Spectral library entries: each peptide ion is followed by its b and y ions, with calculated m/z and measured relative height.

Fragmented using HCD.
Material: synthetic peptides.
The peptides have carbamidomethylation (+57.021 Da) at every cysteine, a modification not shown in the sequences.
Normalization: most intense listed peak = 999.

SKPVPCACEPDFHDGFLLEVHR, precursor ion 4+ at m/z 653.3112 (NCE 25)
<peaks>
734.00 | 999 b19+++
733.66 | 888 y18+++
791.39 | 559 y13++
799.04 | 284 y20+++
653.37 | 259 y5
216.13 | 254 b2
540.29 | 180 y4
1100.50 | 175 b19++
527.93 | 171 y13+++
979.43 | 154 b17++
935.93 | 128 y15++
1099.99 | 118 y18++
922.89 | 114 b16++
412.26 | 110 b4
685.35 | 95 y11++
411.25 | 83 y3
971.45 | 73 y16++
855.92 | 66 y14++
327.19 | 64 y5++
1029.45 | 61 b9
515.23 | 55 b9++
312.18 | 43 y2
740.38 | 39 b7
457.24 | 39 y11+++
611.82 | 34 y10++
175.12 | 33 y1
450.71 | 32 b8++
669.34 | 31 b6
624.29 | 29 y15+++
1035.97 | 26 b18++
767.02 | 25 b20+++
370.69 | 25 b7++
335.17 | 25 b6++
766.46 | 24 y6
970.55 | 24 y8
270.65 | 24 y4++
766.69 | 24 y19+++
900.41 | 21 b8
206.13 | 20 y3++
742.87 | 20 y12++
1085.57 | 19 y9
383.73 | 16 y6++
1051.46 | 15 y17++
509.31 | 11 b5
849.36 | 10 b15++
1150.03 | 9 b20++
543.29 | 9 y9++
812.71 | 8 b21+++
913.53 | 8 y7
820.85 | 8 b14++
647.97 | 8 y16+++
313.19 | 8 b3
701.31 | 8 y17+++
1241.53 | 8 b11
156.59 | 8 y2++
408.22 | 5 y10+++
206.63 | 5 b4++
255.16 | 5 b5++
</peaks>

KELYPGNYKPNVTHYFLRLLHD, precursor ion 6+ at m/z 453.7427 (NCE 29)
<peaks>
134.04 | 999 y1
371.23 | 576 b3
534.29 | 373 b4
542.29 | 314 y13+++
812.93 | 290 y13++
547.29 | 242 b9++
271.10 | 222 y2
607.33 | 197 y9++
696.37 | 185 y17+++
258.14 | 163 b2
584.99 | 104 y14+++
1076.59 | 96 y8
538.80 | 94 y8++
457.27 | 80 y7++
639.34 | 76 y15+++
764.41 | 75 y12++
657.85 | 74 y10++
405.22 | 73 y9+++
913.53 | 64 y7
766.46 | 49 y6
707.39 | 47 y11++
677.36 | 39 y16+++
876.98 | 39 y14++
384.19 | 38 y3
</peaks>

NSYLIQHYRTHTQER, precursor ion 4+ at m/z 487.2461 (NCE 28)
<peaks>
527.95 | 999 y12+++
582.30 | 705 y13+++
490.25 | 648 y11+++
678.33 | 510 y10++
611.31 | 465 y14+++
614.30 | 425 y9++
734.87 | 304 y11++
791.42 | 186 y12++
545.77 | 149 y8++
202.08 | 137 b2
175.12 | 122 y1
464.24 | 104 y7++
452.56 | 96 y10+++
409.87 | 81 y9+++
670.33 | 77 y5
432.22 | 64 y3
365.15 | 58 b3
364.18 | 47 y8+++
588.30 | 32 b9++
335.67 | 29 y5++
591.29 | 27 b14+++
</peaks>

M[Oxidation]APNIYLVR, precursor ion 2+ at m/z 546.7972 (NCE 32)
<peaks>
874.51 | 999 y7
437.76 | 368 y7++
219.08 | 256 b2
550.33 | 230 y4
777.46 | 158 y6
663.42 | 142 y5
387.27 | 98 y3
175.12 | 89 y1
945.55 | 57 y8
274.19 | 44 y2
543.26 | 13 b5
316.13 | 12 b3
430.18 | 9 b4
473.28 | 9 y8++
706.32 | 3 b6
819.41 | 2 b7
275.67 | 2 y4++
</peaks>

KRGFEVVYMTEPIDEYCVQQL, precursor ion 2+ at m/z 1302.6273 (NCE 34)
<peaks>
816.47 | 999 b7
1340.67 | 835 b11
979.54 | 633 b8
717.40 | 566 b6
260.16 | 499 y2
388.22 | 463 y3
1110.58 | 441 b9
618.34 | 331 b5
833.42 | 225 b14++
132.10 | 223 y1
897.94 | 213 b15++
1211.62 | 196 b10
285.20 | 162 b2
1264.59 | 134 y10
719.36 | 107 b12++
647.32 | 103 y5
670.84 | 101 b11++
489.29 | 99 b4
1059.49 | 90 b17++
1109.02 | 82 b18++
487.29 | 67 y4
</peaks>

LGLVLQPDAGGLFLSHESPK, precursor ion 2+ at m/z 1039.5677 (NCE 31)
<peaks>
1454.73 | 999 y14
284.20 | 492 b3
383.27 | 434 b4
496.35 | 155 b5
684.33 | 148 y6
1242.65 | 147 y12
727.87 | 110 y14++
597.30 | 98 y5
1171.61 | 96 y11
624.41 | 81 b6
1695.87 | 78 y16
944.48 | 78 y8
797.42 | 77 y7
331.20 | 63 y3
171.11 | 48 b2
244.17 | 48 y2
1114.59 | 48 y10
1357.67 | 47 y13
1582.79 | 45 y15
460.24 | 26 y4
1057.57 | 21 y9
848.44 | 19 y16++
147.11 | 15 y1
621.83 | 15 y12++
791.90 | 8 y15++
679.34 | 8 y13++
1747.94 | 6 b17
</peaks>

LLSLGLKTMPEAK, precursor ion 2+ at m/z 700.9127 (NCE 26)
<peaks>
587.83 | 999 y11++
218.15 | 786 y2
974.53 | 695 y9
1174.65 | 600 y11
1183.68 | 411 b11
804.43 | 398 y7
227.18 | 340 b2
147.11 | 336 y1
676.33 | 325 y6
644.37 | 305 y12++
544.31 | 301 y10++
917.51 | 290 y8
444.25 | 282 y4
957.58 | 148 b9
314.21 | 126 b3
1254.71 | 113 b12
1087.62 | 102 y10
</peaks>

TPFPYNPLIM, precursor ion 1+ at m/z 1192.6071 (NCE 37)
<peaks>
346.18 | 999 b3
199.11 | 692 b2
263.14 | 548 y2
443.23 | 450 b4
606.29 | 326 b5
473.28 | 322 y4
</peaks>

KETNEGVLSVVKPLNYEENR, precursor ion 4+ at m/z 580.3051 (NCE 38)
<peaks>
1034.49 | 999 y8
175.12 | 504 y1
659.30 | 400 b6
758.37 | 388 b7
581.80 | 228 y9++
517.75 | 195 y8++
418.20 | 181 y3
547.25 | 165 y4
724.38 | 161 y12++
289.16 | 144 y2
824.35 | 140 y6
473.24 | 129 b4
710.31 | 114 y5
1162.59 | 108 y9
301.64 | 108 b5++
937.44 | 105 y7
631.33 | 99 y10++
258.14 | 95 b2
602.28 | 94 b5
871.45 | 79 b8
780.92 | 73 y13++
1261.65 | 58 y10
359.19 | 50 b3
330.15 | 47 b6++
680.86 | 40 y11++
715.37 | 36 b19+++
</peaks>